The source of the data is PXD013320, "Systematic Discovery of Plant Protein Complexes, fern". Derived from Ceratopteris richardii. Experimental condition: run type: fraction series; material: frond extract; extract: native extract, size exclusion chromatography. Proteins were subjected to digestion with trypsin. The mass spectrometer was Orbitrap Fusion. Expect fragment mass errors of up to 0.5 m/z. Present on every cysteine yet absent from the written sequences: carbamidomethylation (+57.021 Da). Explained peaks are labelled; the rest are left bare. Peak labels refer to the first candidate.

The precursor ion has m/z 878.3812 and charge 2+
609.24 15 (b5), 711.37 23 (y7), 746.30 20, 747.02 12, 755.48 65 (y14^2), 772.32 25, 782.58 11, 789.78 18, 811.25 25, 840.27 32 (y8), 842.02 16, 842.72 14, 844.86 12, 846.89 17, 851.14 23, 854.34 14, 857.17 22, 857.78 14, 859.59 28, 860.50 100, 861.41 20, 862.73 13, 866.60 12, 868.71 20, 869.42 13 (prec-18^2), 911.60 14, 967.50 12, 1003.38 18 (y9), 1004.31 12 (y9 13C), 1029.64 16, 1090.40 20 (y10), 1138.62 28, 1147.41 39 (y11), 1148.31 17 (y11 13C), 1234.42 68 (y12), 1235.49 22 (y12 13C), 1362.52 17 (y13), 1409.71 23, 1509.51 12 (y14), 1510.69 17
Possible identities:
1. VFFQSGSYESSDGMSK [very high, 99%]
Mods: none
Elemental formula: C76H110N18O28S
Calculated monoisotopic mass: 1754.7458 Da
Bonds covered: 8 of 15
From protein: Glucose-6-phosphate 1-dehydrogenase (KP509_04G083200, A0A8T2UYT3)
Position in protein: 274-289
Neutral mass: 1754.748 Da